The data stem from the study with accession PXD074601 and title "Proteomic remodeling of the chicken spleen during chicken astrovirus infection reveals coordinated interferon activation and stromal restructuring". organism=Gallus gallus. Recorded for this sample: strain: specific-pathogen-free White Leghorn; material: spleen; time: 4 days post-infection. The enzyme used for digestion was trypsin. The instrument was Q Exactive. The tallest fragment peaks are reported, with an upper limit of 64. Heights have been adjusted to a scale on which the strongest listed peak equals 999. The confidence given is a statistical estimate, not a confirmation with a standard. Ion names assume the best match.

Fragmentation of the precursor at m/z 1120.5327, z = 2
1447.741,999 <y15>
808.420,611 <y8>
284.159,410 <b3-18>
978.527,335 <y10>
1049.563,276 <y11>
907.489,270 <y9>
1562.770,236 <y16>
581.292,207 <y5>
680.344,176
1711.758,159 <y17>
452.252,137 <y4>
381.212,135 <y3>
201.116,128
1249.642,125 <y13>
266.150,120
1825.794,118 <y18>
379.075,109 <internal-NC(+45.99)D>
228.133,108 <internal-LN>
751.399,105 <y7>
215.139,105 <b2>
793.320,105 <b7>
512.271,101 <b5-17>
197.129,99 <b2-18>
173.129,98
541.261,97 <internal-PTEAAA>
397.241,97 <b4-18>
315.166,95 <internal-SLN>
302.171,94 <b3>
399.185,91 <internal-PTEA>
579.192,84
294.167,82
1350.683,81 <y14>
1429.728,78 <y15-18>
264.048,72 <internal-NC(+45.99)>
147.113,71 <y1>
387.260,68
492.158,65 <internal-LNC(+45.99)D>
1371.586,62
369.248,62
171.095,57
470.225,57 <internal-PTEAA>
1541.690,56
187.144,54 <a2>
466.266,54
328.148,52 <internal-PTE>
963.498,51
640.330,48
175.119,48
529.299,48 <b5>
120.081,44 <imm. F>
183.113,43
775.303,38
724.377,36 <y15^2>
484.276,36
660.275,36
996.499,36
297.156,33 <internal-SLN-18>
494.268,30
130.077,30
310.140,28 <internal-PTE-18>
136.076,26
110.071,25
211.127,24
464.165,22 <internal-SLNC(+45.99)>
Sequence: LTSLNC(+45.99)DPTEAAAVGAVEASFK
P(correct): 99%
Mods: methylthio (MMTS) blocking on C6; Chemical formula: C95H154N24O34S2; Calculated mass: 2239.0501 Da; Error: +0.3 ppm; Observed mass: 2239.051 Da; Stretches of unproven order: L1-T2, E10-A11, A16-V17, S20-F21